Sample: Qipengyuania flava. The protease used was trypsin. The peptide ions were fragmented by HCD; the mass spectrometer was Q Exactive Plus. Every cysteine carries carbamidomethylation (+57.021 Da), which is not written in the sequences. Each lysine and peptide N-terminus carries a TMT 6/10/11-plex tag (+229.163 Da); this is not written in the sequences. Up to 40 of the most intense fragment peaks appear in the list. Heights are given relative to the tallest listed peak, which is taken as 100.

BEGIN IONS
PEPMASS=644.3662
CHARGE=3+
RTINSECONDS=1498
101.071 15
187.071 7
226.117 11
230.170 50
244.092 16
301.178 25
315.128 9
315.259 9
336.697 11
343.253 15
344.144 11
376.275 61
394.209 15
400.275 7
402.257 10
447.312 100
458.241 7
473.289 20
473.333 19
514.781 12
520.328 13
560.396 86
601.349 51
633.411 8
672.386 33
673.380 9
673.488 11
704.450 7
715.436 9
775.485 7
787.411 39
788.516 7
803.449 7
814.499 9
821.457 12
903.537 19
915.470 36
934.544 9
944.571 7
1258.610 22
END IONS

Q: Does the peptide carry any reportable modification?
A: None to report.

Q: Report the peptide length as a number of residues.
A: 14 residues long.

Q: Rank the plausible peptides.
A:
1. TAAQADQLDDILAK: 0.99

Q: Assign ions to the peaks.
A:
447.31	y2
560.40	y3
376.28	y1
601.35	b4
230.17	intact tag
787.41	b6
915.47	b7
672.39	b5
1258.61	b10
473.29	b3
903.54	y6
244.09	int(DQ)
101.07	immonium Q
344.14	int(LDD)
673.49	y4
402.26	b2
315.13	int(QAD)
788.52	y5
187.07	int(AD)

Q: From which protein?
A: Adenylate kinase (adk, A0A222ETK1), residues 89 to 102.

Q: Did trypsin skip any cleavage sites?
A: There are none.

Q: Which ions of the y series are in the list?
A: y1, y2, y3, y4, y5 and y6.